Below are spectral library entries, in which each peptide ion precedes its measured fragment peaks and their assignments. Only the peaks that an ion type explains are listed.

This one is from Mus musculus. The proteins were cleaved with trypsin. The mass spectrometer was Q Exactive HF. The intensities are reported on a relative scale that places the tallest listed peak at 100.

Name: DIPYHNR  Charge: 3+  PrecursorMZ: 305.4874
70.0659 100 immonium P
86.0971 56 immonium L/I
88.0400 14 a1
110.0718 18 immonium H
112.0874 7 immonium R-NH3
136.0759 28 immonium Y
175.1191 30 y1
201.1236 53 a2
213.6142 7 y3(2+)
289.1625 2 y2
295.1452 3 y4(2+)
343.6711 10 y5(2+)
426.2216 28 y3
589.2827 21 y4
Confidence in the match: secure

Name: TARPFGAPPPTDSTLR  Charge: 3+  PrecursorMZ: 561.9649
120.0808 22 immonium F
158.0928 10 y1-NH3
175.1196 32 y1
329.1895 11 b3
399.7177 5 b8(2+)
443.7365 37 y8(2+)
476.2826 15 y4
492.2615 16 y9(2+)
630.3381 21 b6
673.3799 47 a7
692.3538 10 y6
701.3731 100 b7
771.3972 10 y7-H2O
789.4106 63 y7
886.4657 48 y8
Confidence in the match: secure

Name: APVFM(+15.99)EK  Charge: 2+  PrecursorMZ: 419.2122
70.0658 100 immonium P
72.0815 96 immonium V
84.0449 11 immonium E-H2O
84.0813 32 immonium K-NH3
102.0553 5 immonium E
120.0812 17 immonium F
129.1023 34 y1-H2O
130.0865 21 y1-NH3
141.1022 28 a2
147.1127 38 y1
169.0973 33 b2
276.1526 4 y2
351.6940 6 y6-CH4SO(2+)
383.6933 29 y6(2+)
423.1913 5 y3
506.2618 12 y4-CH4SO
570.2602 27 y4
605.3268 11 y5-CH4SO
669.3291 20 y5
Confidence in the match: secure